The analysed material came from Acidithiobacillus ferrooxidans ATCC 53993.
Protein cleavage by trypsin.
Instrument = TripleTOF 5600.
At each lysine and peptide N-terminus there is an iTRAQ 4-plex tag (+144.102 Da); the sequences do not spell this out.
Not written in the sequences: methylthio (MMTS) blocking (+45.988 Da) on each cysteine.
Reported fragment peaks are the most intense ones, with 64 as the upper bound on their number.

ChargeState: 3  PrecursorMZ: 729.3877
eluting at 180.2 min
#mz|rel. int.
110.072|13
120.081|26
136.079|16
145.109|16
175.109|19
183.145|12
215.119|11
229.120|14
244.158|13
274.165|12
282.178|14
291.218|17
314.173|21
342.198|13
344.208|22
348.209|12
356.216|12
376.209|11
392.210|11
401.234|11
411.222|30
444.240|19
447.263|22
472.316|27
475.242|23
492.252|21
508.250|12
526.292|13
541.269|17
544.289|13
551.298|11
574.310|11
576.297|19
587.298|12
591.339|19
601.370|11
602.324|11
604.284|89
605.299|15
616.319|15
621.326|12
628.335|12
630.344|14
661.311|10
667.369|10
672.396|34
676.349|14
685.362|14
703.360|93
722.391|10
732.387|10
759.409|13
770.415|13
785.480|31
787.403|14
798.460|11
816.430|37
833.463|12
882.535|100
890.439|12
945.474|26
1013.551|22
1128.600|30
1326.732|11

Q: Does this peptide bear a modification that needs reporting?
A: No, none.

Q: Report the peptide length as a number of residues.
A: Residues: 18.

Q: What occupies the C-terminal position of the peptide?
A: The residue is arginine (R).

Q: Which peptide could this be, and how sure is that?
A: AQMEVIELDMPLAEIIAR
P(correct): 99%

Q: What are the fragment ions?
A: y4 (472.316), y5 (601.370), y6 (672.396), y7 (785.480), y8 (882.535), y10 (1128.600), b2 (344.208), b3 (475.242), b4 (604.284), b5 (703.360), b6 (816.430), b7 (945.474), internal-PLA (282.178), internal-EVI (342.198), internal-IEL (356.216), internal-PLAE (411.222), cleaved tag (145.109)